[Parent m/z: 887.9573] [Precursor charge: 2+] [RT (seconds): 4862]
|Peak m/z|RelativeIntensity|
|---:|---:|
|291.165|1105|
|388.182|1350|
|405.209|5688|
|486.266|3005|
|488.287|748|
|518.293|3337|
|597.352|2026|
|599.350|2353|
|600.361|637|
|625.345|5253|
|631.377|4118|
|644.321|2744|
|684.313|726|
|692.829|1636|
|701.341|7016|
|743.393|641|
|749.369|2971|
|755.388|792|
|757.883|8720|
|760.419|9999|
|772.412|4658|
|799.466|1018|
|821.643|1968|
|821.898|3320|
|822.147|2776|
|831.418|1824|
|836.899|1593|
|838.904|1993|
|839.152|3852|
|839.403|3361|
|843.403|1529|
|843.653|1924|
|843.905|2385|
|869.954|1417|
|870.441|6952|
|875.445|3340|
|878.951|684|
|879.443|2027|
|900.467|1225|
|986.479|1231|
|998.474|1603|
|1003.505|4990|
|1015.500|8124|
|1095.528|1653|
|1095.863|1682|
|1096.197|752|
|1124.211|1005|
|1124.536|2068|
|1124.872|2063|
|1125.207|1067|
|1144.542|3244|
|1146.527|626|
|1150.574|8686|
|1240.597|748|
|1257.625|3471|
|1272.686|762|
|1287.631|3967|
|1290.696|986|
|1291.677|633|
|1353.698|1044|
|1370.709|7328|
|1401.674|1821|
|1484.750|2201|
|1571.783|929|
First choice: LFLNHFQDELINSGK 0.50 or IFLNHFQDELINSGK 0.50
The sequence fits with Ile and with Leu.
What each peak is (first sequence):
291.165: y3
388.182: y4-NH3
405.209: y4
488.287: b4
518.293: y5
597.352: a5
625.345: b5
631.377: y6
644.321: y11++
692.829: y12-NH3++
701.341: y12++
743.393: y7-NH3
749.369: y13-NH3++
755.388: b6-NH3
757.883: y13++
760.419: y7
772.412: b6
831.418: y14++
875.445: y8
878.951: p-H2O++
879.443: p-NH3++
900.467: b7
986.479: y9-NH3
998.474: b8-NH3
1003.505: y9
1015.500: b8
1144.542: b9
1150.574: y10
1240.597: b10-NH3
1257.625: b10
1287.631: y11
1370.709: b11
1401.674: y12
1484.750: b12
1571.783: b13

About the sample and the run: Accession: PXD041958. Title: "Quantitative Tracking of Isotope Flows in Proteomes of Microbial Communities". Digest: trypsin. These are CID spectra acquired on LTQ Orbitrap Velos.